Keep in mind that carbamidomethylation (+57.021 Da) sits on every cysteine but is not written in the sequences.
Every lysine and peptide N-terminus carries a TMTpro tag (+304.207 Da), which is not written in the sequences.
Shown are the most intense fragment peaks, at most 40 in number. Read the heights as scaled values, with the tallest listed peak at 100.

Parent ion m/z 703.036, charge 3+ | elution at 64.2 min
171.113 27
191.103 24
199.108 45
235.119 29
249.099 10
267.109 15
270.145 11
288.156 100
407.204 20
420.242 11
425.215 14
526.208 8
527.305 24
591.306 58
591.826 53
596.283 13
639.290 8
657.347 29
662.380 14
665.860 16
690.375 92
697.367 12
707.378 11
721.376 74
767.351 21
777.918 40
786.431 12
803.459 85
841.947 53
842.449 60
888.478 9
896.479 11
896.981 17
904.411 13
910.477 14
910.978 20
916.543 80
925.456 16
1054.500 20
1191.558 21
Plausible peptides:
* DGNVLLHEMQIQHPTA (prob. 0.99)
Modifications: only the fixed ones
Elemental formula: C85[13C]7H148N24[15N]2O28S
Share of listed intensity explained: 91%
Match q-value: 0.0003
Precursor neutral mass: 2106.086 Da
Specificity: one end was not made by the enzyme
Residues the ladder does not order: G2-N3, T15-A16
Peak assignments: y2 = 191.103, y3 = 288.156, y4 = 425.215, y8 = 925.456, y9 = 1054.500, y10 = 1191.558, y10²⁺ = 596.283, b1 = 420.242, b3 = 591.306, b4 = 690.375, b5 = 803.459, b6 = 916.543, b7²⁺ = 527.305, b8²⁺ = 591.826, b9²⁺ = 657.347, b10²⁺ = 721.376, b11²⁺ = 777.918, b12²⁺ = 841.947, b13²⁺ = 910.477, y3-H2O = 270.145, y4-H2O = 407.204, b5-NH3 = 786.431, a4 = 662.380, p-NH3³⁺ = 697.367, PT-CO internal = 171.113, PT internal = 199.108, HP internal = 235.119, HE-H2O internal = 249.099, HE internal = 267.109, HEMQ internal = 526.208, b12²⁺ isotope = 842.449, b13²⁺ isotope = 910.978

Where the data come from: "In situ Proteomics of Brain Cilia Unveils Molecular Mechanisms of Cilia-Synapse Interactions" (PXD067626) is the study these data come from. Sample source (organism): Mus musculus. Protease used: trypsin. The technique used to fragment the peptides was HCD.